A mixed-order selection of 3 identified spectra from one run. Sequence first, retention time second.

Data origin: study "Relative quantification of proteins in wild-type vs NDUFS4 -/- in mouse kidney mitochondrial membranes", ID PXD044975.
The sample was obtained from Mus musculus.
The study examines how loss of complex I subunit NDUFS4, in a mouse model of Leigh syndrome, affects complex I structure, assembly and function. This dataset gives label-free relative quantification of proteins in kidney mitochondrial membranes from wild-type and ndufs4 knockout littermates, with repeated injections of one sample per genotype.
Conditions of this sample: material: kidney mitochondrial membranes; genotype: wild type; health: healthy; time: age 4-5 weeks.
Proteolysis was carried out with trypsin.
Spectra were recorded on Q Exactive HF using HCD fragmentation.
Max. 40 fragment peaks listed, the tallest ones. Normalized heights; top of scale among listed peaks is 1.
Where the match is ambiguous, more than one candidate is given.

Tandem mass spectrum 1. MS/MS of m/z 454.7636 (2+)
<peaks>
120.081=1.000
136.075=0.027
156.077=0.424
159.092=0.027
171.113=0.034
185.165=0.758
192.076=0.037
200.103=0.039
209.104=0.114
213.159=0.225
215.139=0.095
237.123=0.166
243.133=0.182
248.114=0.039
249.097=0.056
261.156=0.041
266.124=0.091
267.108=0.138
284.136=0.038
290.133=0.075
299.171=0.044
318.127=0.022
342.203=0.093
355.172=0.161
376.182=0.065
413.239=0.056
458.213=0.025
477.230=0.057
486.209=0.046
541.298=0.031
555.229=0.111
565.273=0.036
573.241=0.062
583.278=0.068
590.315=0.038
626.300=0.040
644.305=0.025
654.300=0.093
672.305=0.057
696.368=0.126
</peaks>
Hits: {"LVLEVAQH": "secure"}
Marked peaks:
  156.077 y(1)
  284.136 y(2)
  355.172 y(3)
  583.278 y(5)
  696.368 y(6)
  213.159 b(2)
  266.124 y(2)-H2O
  267.108 y(2)-NH3
  565.273 y(5)-H2O
  185.165 a(2)
  171.113 int. VA
  200.103 int. AQ
  215.139 int. LE-CO
  243.133 int. LE
  299.171 int. VAQ
  342.203 int. VLE
  413.239 int. LEVA
Recorded at 28.5 min

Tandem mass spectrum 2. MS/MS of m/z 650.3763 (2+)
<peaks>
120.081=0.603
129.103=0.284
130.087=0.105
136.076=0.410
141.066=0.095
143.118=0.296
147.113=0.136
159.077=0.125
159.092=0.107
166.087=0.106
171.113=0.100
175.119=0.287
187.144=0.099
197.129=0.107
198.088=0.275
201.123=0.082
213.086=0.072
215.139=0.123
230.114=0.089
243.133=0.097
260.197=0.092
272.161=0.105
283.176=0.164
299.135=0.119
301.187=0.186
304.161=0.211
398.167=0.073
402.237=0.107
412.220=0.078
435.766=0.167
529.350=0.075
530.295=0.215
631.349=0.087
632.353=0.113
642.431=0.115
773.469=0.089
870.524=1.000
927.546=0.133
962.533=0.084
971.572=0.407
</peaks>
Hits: {"GTGITPMLQLIR": "secure"}
Marked peaks:
  175.119 y(1)
  529.350 y(4)
  642.431 y(5)
  773.469 y(6)
  870.524 y(7)
  435.766 y(7)++
  971.572 y(8)
  159.077 b(2)
  141.066 b(2)-H2O
  198.088 b(3)-H2O
  412.220 b(5)-H2O
  272.161 int. TGI
Recorded at 51.2 min

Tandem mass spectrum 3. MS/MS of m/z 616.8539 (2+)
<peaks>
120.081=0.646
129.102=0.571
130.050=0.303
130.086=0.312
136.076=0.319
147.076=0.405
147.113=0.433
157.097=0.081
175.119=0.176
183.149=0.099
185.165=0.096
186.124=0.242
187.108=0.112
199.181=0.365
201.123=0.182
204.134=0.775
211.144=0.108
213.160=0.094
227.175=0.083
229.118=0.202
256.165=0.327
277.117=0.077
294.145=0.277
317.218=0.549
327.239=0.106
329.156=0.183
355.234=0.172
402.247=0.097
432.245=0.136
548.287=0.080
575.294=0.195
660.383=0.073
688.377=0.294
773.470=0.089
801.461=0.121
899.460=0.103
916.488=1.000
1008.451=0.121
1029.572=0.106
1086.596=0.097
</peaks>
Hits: {"RGDVFLLDLGK": "secure"}
Marked peaks:
  147.113 y(1)
  204.134 y(2)
  317.218 y(3)
  432.245 y(4)
  329.156 b(3)
  575.294 b(5)
  688.377 b(6)
  801.461 b(7)
  916.488 b(8)
  1029.572 b(9)
  1086.596 b(10)
  129.102 y(1)-H2O
  130.086 y(1)-NH3
  186.124 y(2)-H2O
  187.108 y(2)-NH3
  899.460 b(8)-NH3
  660.383 a(6)
  773.470 a(7)
  199.181 int. LL-CO
  201.123 int. LD-CO
  227.175 int. LL
  229.118 int. LD
  120.081 imm F
Recorded at 43.4 min